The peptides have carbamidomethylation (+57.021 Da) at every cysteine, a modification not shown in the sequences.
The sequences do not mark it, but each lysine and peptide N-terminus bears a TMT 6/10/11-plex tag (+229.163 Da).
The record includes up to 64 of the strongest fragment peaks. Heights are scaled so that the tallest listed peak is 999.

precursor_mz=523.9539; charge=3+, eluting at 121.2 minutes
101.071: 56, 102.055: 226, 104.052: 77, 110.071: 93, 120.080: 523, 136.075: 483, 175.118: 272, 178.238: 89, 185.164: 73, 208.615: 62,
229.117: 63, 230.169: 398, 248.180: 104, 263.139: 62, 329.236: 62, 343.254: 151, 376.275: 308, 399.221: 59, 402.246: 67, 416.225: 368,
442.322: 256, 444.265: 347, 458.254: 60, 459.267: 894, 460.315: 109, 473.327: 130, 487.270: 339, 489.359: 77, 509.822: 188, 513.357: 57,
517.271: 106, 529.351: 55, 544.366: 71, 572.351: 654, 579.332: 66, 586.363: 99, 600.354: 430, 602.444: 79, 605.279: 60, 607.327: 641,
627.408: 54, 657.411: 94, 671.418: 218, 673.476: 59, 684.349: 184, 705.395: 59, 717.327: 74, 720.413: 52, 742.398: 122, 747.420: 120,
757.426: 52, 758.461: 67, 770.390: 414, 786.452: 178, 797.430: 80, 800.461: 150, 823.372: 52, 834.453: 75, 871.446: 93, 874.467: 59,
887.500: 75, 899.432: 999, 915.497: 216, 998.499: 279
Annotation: 101.071 -> Q immonium; 102.055 -> E immonium; 136.075 -> Y immonium; 175.118 -> y1; 229.117 -> internal EV; 230.169 -> intact tag; 329.236 -> b1; 399.221 -> internal EVLG; 402.246 -> y3; 444.265 -> b2; 459.267 -> y4; 572.351 -> y5; 579.332 -> a3; 607.327 -> b3; 671.418 -> y6; 742.398 -> a4; 770.390 -> b4; 800.461 -> y7; 899.432 -> b5; 998.499 -> b6
Likeliest peptide: VDYYEVLGVQR
Est. probability: 99%
PTMs: only the fixed ones; Precursor error: -0.2 ppm; Explained intensity: 53%; Cleavages seen: 9 of 10; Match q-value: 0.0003; Protein: J domain-containing protein (DNAJB6, A0ABI7VRL3); Protein positions: 2-12; Protein's organism: Felis catus; Measured neutral mass: 1568.840 Da; Stretches of unproven order: V9-Q10

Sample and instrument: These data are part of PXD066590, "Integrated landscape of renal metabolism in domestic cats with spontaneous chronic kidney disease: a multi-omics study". The specimen is from Felis catus. Conditions of this sample: material: kidney cortex. Protein digestion was performed with trypsin. Spectrometer: Orbitrap Fusion Lumos.